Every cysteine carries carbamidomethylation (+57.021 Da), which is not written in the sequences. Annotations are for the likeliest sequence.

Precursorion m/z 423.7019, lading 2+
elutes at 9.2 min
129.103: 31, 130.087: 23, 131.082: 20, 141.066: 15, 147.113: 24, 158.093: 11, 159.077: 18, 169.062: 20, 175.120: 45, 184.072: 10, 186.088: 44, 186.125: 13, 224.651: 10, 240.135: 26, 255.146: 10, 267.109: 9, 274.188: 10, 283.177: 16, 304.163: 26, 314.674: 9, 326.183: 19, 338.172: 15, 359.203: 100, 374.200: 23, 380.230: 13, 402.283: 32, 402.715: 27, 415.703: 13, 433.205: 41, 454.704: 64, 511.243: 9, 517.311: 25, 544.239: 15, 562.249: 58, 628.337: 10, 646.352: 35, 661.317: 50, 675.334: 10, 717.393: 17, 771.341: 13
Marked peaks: 158.093 -> a2+; 169.062 -> b2-NH3+; 175.120 -> y1+; 186.088 -> b2+; 304.163 -> y2+; 433.205 -> y3+; 544.239 -> y4-H2O+; 562.249 -> y4+; 661.317 -> y5+
Top hit: ANVEEER
Match confidence: confident, 99%
Other candidates: none
Calculated monoisotopic mass: 845.3879 Da; Bond coverage: 5 of 6; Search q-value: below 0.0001; Precursor neutral mass: 845.389 Da

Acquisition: The biological material was derived from Homo sapiens. Conditions of this sample: material: conditioned medium; extract: GFP-trap immunoprecipitation after DTBP cross-linking. The protease used was trypsin. Instrument and fragmentation method: Q Exactive HF, HCD.